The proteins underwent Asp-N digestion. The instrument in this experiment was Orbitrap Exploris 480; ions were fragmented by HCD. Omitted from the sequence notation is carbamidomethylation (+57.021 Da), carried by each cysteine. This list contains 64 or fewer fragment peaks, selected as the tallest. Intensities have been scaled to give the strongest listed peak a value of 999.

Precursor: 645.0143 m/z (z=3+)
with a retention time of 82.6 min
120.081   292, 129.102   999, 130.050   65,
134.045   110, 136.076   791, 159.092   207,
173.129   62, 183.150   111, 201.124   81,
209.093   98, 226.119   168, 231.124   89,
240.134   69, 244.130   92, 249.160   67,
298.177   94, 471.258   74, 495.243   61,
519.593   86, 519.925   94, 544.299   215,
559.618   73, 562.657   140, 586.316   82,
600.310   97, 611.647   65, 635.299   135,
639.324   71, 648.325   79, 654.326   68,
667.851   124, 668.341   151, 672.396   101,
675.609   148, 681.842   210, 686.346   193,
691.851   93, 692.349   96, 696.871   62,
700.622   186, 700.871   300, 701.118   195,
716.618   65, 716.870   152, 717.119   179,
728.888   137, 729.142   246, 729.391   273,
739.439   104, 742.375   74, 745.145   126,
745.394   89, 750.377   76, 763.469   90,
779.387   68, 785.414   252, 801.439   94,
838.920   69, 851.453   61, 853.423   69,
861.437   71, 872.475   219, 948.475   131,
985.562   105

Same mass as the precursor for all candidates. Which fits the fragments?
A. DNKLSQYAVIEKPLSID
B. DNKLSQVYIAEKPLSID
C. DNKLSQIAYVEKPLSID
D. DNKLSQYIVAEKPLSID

Selected: B, DNKLSQVYIAEKPLSID. Matched b and y ions: 6 for A, 10 for B, 6 for C and 7 for D.

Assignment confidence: 99%
Peak labels:
mz,ion
134.045,y1 +D
544.299,y5
672.396,y6 +K
801.439,y7 +E
872.475,y8 +A
985.562,y9 +I
471.258,b4
686.346,b6 +SQ
785.414,b7 +V
948.475,b8 +Y
668.341,b6-H2O
298.177,internal PLS
136.076,imm(Y)